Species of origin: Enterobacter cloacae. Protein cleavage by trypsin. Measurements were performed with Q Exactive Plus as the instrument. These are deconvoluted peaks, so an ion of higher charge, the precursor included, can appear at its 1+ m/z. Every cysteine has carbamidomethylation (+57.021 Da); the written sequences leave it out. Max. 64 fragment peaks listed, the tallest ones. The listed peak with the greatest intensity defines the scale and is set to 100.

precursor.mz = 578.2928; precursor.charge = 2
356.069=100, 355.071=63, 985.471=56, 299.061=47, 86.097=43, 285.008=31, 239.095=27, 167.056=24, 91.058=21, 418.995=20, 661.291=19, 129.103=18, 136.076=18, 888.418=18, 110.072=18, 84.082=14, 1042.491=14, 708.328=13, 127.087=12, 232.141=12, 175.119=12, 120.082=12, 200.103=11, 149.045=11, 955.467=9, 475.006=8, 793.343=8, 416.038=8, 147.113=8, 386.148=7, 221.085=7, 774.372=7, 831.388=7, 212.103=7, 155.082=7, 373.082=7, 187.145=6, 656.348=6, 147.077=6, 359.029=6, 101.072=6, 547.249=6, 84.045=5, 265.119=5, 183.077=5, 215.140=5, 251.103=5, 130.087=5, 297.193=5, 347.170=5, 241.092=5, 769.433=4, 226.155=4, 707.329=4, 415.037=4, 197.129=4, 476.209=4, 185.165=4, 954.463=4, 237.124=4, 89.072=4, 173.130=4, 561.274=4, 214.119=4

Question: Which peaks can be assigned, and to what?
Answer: y1 at 175.119, y2 at 232.141, y3 at 347.170, y4 at 476.209, y5 at 547.249, y6 at 661.291, y7 at 774.372, y9 at 888.418, y10 at 985.471, y11 at 1042.491, int(GPG) at 212.103, Imm-E-H2O at 84.045, Imm-L/I at 86.097

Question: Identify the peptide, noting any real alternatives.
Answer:
  LGPGGLNAEDGR, 99%

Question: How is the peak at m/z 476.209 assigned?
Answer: It is y4 at m/z 476.209: the last 4 residues (EDGR), charge 1+.

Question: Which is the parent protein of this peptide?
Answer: Toprim domain-containing protein (TUM16652_07200, A0ABD0BKR4), residues 351 to 362 (other genes whose proteins hold it: 4).